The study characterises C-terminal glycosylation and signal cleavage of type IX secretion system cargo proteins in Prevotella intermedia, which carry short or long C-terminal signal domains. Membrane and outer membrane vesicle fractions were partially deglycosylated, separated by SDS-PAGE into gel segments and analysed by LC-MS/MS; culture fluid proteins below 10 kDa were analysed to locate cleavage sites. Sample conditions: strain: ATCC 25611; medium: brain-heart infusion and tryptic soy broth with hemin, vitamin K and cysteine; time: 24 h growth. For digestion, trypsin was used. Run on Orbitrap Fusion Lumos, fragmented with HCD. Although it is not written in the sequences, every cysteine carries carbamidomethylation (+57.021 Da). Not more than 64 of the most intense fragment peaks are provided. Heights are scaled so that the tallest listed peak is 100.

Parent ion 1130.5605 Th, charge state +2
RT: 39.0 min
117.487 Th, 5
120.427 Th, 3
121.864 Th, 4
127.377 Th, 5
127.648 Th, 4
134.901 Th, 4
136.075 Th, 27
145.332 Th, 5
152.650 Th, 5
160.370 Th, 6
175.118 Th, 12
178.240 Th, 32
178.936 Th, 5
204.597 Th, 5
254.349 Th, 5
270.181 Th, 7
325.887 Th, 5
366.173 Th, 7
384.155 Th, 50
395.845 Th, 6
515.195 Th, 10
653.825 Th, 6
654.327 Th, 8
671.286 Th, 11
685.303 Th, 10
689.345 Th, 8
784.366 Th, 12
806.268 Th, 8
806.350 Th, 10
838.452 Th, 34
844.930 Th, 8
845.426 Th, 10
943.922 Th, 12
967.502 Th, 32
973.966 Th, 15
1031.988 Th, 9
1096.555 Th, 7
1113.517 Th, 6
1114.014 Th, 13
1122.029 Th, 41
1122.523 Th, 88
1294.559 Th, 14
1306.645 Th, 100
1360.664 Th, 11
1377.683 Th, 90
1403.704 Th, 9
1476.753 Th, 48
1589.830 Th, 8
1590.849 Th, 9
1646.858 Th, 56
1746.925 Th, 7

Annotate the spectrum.
immonium Y 136.075; y1 175.118; VGI internal 270.181; b3 384.155; b4 515.195; y11²⁺ 653.825; y11²⁺ iso1 654.327; b6 671.286; y12²⁺ 689.345; b7 784.366; y7 838.452; y8 967.502; y11 1306.645; y12-NH3 1360.664; y12 1377.683; y13 1476.753; y14 1589.830; y15 1646.858

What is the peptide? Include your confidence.
  GYYMVGIVAPNQEPTNHTLR 0.99

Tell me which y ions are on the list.
y1, y7, y8, y11, y12, y13, y14 and y15.